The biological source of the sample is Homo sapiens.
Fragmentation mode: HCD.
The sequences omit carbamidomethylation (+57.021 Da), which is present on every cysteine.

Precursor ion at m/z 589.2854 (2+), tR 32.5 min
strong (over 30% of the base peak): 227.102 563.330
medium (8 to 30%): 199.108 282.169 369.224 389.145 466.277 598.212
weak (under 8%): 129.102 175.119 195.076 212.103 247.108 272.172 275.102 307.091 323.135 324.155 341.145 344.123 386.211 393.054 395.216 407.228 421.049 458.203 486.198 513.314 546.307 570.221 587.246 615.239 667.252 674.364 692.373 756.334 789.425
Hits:
- (pyro)-QYNPEPPPPR, very high, 99%
Chemical formula: C54H76N14O16
Error: -0.1 ppm
From protein: Calpain small subunit 1 (CAPNS1, P04632)
Organism: Homo sapiens
Annotated peaks: y1 = 175.119, int PE-CO = 199.108, int NP = 212.103, int PE = 227.102, a2 = 247.108, y2 = 272.172, b2 = 275.102, y5^2 = 282.169, int NPE-H2O = 323.135, int PEP = 324.155, int NPE = 341.145, y3 = 369.224, y7-H2O^2 = 386.211, b3 = 389.145, y7^2 = 395.216, a4 = 458.203, y4 = 466.277, b4 = 486.198, y5-NH3 = 546.307, y5 = 563.330, a5 = 587.246, b5-NH3 = 598.212, b5 = 615.239, y6-H2O = 674.364, y6 = 692.373, y7 = 789.425